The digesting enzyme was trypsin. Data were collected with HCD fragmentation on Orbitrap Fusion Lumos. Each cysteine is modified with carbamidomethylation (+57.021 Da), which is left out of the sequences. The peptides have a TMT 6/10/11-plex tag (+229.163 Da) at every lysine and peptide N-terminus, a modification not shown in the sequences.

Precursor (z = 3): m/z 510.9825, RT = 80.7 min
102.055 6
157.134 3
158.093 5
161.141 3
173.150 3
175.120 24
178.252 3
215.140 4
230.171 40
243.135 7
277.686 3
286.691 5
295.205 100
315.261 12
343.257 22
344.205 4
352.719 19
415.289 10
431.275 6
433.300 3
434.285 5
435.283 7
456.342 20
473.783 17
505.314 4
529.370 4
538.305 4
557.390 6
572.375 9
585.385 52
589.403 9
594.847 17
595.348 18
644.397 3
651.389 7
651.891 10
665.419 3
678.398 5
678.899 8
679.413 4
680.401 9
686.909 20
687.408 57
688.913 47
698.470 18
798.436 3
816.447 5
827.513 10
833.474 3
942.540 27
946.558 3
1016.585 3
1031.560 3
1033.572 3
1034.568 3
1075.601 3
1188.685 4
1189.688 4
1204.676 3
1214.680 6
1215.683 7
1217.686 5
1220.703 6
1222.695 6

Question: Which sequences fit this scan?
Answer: ILELEDGKR
Assignment confidence: confident
Not ruled out: none close

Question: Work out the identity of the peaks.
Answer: y1 = 175.120; y3 = 589.403; y3^2 = 295.205; y4^2 = 352.719; y5 = 833.474; y6 = 946.558; y6^2 = 473.783; y7 = 1075.601; y7^2 = 538.305; y8 = 1188.685; y8^2 = 594.847; b1 = 343.257; b2 = 456.342; b3 = 585.385; b4 = 698.470; b5 = 827.513; b6 = 942.540; y1-NH3 = 158.093; y3-NH3 = 572.375; y3-NH3^2 = 286.691; y4-NH3 = 687.408; y4-NH3^2 = 344.205; y5-NH3 = 816.447; a1 = 315.261; a3 = 557.390; internal LE-CO = 215.140; internal LE = 243.135; internal GK = 415.289; imm(E) = 102.055; whole tag = 230.171; y8^2 iso1 = 595.348; y8 iso1 = 1189.688

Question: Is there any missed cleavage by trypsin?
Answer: 1, C-terminal to K8.

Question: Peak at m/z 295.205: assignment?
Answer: m/z 295.205 represents y3^2, namely the last 3 residues (GKR), charge 2+.

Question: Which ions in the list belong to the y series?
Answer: y1, y3, y4, y5, y6, y7 and y8.